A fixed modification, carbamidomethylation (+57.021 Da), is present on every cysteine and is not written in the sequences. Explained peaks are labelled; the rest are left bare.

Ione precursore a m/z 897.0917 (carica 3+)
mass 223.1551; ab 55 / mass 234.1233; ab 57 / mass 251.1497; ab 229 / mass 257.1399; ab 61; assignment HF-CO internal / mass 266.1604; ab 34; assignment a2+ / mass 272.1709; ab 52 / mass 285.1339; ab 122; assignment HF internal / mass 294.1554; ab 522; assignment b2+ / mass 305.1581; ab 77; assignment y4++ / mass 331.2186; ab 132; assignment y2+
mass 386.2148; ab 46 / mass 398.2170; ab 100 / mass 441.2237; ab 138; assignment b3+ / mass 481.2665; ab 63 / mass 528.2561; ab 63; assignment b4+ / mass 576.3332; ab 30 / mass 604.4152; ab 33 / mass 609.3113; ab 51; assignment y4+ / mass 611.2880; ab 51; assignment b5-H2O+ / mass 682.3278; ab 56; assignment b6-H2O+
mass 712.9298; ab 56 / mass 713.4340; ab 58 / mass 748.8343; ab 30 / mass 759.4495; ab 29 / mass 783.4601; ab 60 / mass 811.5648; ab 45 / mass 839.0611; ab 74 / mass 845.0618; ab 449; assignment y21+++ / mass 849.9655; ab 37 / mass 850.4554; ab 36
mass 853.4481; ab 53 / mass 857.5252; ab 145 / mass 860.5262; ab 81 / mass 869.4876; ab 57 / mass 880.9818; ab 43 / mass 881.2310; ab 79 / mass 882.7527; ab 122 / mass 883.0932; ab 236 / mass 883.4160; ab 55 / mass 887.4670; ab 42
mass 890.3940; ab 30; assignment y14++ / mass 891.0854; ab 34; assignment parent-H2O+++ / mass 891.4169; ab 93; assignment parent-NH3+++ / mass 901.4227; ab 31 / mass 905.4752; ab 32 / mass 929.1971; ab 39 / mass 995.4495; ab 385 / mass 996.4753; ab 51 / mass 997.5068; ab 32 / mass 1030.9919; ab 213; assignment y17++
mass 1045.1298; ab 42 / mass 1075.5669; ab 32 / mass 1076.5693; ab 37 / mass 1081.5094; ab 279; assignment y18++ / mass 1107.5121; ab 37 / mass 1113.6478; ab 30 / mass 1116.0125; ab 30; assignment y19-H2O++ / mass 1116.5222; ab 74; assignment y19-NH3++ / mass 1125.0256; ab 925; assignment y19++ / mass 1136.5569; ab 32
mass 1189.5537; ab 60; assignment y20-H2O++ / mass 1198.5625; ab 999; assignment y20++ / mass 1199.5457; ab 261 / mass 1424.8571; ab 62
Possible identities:
#1 (carb)-IHFSTAPIQVFSTYSNEDYDRR: strong, 90%
Mass error: -1.3 ppm
Share of listed intensity explained: 59%
Bond coverage: 8 of 21
Source protein: Neurabin-2 (PPP1R9B, Q96SB3)
Residues: 449-470
Protein's organism: Homo sapiens
Measured neutral mass: 2688.253 Da
Order not shown by the fragments: A6-I8, Q9-D18, Y19-D20

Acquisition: The sample derives from Homo sapiens. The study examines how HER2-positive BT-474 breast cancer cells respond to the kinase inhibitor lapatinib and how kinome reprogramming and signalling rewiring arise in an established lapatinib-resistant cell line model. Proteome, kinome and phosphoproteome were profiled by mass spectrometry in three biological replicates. Sample details: strain: BT-474; material: cultured breast cancer cells; extract: full proteome, hydrophilic strong anion exchange fractionation; fraction: 16. Protease: trypsin. Spectra were acquired by HCD fragmentation.